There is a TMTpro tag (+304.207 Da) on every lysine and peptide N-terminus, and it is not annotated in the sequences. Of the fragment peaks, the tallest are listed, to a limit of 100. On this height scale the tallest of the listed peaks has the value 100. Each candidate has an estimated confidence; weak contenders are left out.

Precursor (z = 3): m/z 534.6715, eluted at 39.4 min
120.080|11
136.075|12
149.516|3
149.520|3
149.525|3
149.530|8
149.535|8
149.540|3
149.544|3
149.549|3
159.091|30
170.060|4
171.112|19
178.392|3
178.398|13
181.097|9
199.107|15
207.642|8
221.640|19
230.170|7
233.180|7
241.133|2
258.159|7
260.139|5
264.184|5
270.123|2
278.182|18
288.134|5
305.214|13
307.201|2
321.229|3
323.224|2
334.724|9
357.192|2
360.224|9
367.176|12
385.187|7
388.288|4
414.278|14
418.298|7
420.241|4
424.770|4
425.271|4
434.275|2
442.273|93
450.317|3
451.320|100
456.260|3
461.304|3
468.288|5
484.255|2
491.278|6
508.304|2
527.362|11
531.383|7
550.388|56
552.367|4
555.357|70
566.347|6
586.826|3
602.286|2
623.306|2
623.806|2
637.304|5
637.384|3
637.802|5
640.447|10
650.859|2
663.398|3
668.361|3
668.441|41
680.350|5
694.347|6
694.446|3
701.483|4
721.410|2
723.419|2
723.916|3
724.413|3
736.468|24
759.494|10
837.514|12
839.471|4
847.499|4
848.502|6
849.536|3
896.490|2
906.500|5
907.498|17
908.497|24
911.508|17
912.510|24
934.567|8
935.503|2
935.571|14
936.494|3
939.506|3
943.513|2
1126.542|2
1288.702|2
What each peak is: 221.640 [b(1)++], 278.182 [b(2)++], 305.214 [cleaved tag], 334.724 [b(3)++], 414.278 [a(1)], 442.273 [b(1)], 451.320 [y(1)], 527.362 [a(2)], 555.357 [b(2)], 640.447 [a(3)], 668.441 [b(3)], 934.567 [y(5)]
Best candidate: HLIQNQIK - tentative, 55%; or none of these - tentative, 45%
Precursor neutral mass: 1600.993 Da

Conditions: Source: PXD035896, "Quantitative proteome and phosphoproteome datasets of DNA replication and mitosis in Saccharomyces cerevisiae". Taxonomy: Saccharomyces cerevisiae. Experimental condition: strain: W303; material: cells; genotype: wild type; medium: YEPD (yeast extract, peptone, glucose); method: TMT isobaric labelling. The enzyme used for digestion was trypsin. Fragmentation technique: HCD.